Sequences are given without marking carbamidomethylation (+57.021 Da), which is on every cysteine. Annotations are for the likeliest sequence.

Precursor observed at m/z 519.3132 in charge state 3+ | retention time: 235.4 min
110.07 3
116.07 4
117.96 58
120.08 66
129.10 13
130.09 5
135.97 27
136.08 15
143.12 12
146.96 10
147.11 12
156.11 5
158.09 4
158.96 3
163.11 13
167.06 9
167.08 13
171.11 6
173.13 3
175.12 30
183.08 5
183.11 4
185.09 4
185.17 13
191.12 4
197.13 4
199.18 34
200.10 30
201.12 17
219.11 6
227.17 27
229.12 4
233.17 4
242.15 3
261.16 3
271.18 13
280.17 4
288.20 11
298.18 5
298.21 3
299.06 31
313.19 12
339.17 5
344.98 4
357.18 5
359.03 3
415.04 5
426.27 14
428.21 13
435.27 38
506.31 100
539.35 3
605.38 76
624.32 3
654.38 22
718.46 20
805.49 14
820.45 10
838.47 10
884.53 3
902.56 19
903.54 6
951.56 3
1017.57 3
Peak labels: F immonium = 120.08; VA-CO internal = 143.12; y1-NH3+ = 158.09; PS-H2O internal = 167.08; VA internal = 171.11; SL-CO internal = 173.13; y1+ = 175.12; SL-H2O internal = 183.11; PS internal = 185.09; AF-CO internal = 191.12; a2+ = 199.18; AQ internal = 200.10; SL internal = 201.12; AF internal = 219.11; b2+ = 227.17; LD internal = 229.12; FL-CO internal = 233.17; QL internal = 242.15; FL internal = 261.16; y2-NH3+ = 271.18; PSL-H2O internal = 280.17; y2+ = 288.20; PSL internal = 298.18; b3+ = 298.21; LAQ internal = 313.19; QLD internal = 357.18; b4+ = 426.27; AQLD internal = 428.21; y3+ = 435.27; y4+ = 506.31; b5+ = 539.35; y5+ = 605.38; b6+ = 654.38; y6+ = 718.46; y7+ = 805.49; b8-H2O+ = 820.45; b8+ = 838.47; y8-H2O+ = 884.53; b9+ = 951.56; y9+ = 1017.57
Possible sequences: {"LLAQLDPSLVAFLR": "very high"}
Modifications: none; Chemical formula: C73H122N18O19; Calculated mass: 1554.9134 Da; Share of listed intensity explained: 70%; Source protein: RNA polymerase II-associated protein 1 (RPAP1, Q9BWH6); Neutral mass: 1554.918 Da; Residues whose order the peaks leave open: none

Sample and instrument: Sample origin: Homo sapiens. Conditions of this sample: material: cell line; strain: OVCAR3. Cleaved with trypsin. These are HCD spectra.